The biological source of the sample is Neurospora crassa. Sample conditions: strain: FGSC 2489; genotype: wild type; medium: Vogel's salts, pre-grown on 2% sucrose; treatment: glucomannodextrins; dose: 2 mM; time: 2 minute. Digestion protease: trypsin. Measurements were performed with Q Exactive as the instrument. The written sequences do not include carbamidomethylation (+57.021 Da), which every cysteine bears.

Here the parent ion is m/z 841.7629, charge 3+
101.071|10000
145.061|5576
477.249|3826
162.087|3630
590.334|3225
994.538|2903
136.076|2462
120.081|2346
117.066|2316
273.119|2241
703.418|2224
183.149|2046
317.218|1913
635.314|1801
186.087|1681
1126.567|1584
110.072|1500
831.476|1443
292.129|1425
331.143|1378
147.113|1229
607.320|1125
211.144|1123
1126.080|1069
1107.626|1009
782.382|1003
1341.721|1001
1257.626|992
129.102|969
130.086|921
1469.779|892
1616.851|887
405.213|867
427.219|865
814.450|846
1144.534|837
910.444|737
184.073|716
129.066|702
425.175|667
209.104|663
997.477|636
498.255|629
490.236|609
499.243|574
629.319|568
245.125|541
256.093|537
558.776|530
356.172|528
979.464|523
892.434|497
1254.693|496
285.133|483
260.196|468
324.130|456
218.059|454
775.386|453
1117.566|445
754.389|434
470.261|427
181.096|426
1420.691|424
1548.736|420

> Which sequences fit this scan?
SGQPLTDAHFQSFIYQILCGLK (99%)

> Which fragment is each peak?
y1 +K: 147.11
y2 +L: 260.20
y3 +G: 317.22
y4 +C: 477.25
y5 +L: 590.33
y6 +I: 703.42
y7 +Q: 831.48
y8 +Y: 994.54
y9 +I: 1107.63
y10 +F: 1254.69
y11 +S: 1341.72
y12 +Q: 1469.78
y13 +F: 1616.85
y19^2+: 1126.08
b2 +SG: 145.06
b3 +Q: 273.12
y1-H2O: 129.10
y1-NH3: 130.09
y7-NH3: 814.45
y19-NH3^2+: 1117.57
b3-NH3: 256.09
a2: 117.07
a3: 245.13
internal PL-CO: 183.15
internal GQ: 186.09
internal AH: 209.10
internal PL: 211.14
internal CG: 218.06
internal HF: 285.13
internal YQ: 292.13
internal DAH: 324.13
internal LCG: 331.14
internal AHF: 356.17
internal IYQ: 405.21
internal TDAH: 425.18
internal PLTD: 427.22
internal PLTDA: 498.26
internal PLTDAH: 635.31
imm Q: 101.07
imm H: 110.07
imm F: 120.08
imm Y: 136.08

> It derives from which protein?
Mitogen-activated protein kinase (mak-1, Q7RVR1), residues 117 to 138.

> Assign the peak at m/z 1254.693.
The peak at m/z 1254.693 is y10: the last 10 residues (FIYQILCGLK), charge 1+.